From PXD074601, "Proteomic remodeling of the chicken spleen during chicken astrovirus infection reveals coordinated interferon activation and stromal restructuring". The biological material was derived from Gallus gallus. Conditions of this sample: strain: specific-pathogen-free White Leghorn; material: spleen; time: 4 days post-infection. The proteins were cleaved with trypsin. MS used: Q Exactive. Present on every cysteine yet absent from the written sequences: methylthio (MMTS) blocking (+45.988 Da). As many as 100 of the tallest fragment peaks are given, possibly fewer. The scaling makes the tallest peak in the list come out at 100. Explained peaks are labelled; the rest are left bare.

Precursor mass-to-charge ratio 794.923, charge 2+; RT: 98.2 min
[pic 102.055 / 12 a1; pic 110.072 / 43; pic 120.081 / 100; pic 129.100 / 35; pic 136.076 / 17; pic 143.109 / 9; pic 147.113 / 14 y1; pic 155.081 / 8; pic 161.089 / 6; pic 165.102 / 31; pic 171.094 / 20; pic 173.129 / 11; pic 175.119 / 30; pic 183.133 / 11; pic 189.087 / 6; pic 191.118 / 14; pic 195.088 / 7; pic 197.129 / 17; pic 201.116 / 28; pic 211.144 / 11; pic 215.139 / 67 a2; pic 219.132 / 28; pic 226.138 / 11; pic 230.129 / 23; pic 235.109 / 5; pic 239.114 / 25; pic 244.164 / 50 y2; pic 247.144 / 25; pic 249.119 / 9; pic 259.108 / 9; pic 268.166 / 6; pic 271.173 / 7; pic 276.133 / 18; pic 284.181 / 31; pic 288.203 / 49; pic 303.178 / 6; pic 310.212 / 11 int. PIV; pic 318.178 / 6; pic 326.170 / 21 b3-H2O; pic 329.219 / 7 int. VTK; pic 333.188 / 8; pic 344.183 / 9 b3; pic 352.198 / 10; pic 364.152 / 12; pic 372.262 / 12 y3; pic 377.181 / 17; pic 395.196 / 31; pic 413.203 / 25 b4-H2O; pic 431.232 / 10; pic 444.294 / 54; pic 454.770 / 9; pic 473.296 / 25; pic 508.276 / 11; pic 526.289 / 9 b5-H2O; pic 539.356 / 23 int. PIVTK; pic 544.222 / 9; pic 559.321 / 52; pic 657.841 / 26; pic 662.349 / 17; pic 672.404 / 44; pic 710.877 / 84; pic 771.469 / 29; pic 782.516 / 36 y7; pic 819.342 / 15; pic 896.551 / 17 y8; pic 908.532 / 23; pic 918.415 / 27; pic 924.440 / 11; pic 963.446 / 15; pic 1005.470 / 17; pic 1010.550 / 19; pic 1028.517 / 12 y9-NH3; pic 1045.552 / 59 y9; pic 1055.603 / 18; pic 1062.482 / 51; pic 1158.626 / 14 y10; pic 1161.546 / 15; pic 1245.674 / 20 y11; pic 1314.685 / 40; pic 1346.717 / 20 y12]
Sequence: ELTSICNPIVTKPK
ID confidence: very strong, 99%
Other contenders: n/a
Modified residues: only the fixed ones
Elemental formula: C69H121N17O21S2
Bond coverage: 9 of 13
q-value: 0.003
From protein: Heat shock 70 kDa protein 4 (HSPA4, A0A1D5PPF8)
Species: Gallus gallus
Neutral mass: 1587.831 Da